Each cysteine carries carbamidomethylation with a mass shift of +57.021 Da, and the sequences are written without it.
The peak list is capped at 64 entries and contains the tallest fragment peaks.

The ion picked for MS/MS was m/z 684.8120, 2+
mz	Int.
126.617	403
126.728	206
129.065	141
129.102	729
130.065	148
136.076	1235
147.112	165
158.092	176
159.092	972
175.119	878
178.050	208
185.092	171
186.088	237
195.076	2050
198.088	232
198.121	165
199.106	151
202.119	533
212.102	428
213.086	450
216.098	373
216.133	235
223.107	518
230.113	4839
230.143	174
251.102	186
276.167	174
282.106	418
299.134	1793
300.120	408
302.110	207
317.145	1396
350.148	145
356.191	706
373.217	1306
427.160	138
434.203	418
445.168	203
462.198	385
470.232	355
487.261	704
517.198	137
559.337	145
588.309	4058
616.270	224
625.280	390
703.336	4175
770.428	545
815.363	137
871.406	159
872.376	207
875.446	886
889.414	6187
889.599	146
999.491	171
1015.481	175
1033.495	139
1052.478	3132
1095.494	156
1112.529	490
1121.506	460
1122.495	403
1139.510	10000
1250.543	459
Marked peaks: y1 +R = 175.119, y2 +T = 276.167, y3 +P = 373.217, y4 +N = 487.261, y5 +T = 588.309, y6 +D = 703.336, y7 +W = 889.414, y8 +Y = 1052.478, y9 +S = 1139.510, b2 +TQ = 230.113, b3 +S = 317.145, y1-NH3 = 158.092, y3-NH3 = 356.191, y4-NH3 = 470.232, y7-H2O = 871.406, y9-H2O = 1121.506, y10-NH3 = 1250.543, y10-H2O++ = 625.280, b2-H2O = 212.102, b2-NH3 = 213.086, b3-H2O = 299.134, b3-NH3 = 300.120, b4-H2O = 462.198, a2 = 202.119, int. QS-H2O = 198.088, int. PT = 199.106, int. QS = 216.098, int. SY-CO = 223.107, int. SY = 251.102, int. YW = 350.148, imm(Y) = 136.076, imm(W) = 159.092
Candidates, best first:
  TQSYWDTNPTR, 99%
PTMs: none; Formula: C59H85N17O21; Monoisotopic mass: 1367.6106 Da; Explained intensity: 82%; Cleavages seen: 9 of 10; Observed mass: 1367.609 Da; Peptide ends: one end was not made by the enzyme; Stretches of unproven order: T1-Q2

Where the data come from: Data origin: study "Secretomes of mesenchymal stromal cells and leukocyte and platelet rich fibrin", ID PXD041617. Species: Homo sapiens. Sample conditions: material: L-PRF conditioned medium; extract: conditioned medium, 3 kDa ultrafiltration. Enzymatic digestion was performed using trypsin. Mass spectrometer: LTQ Orbitrap Elite. Fragmentation method: HCD.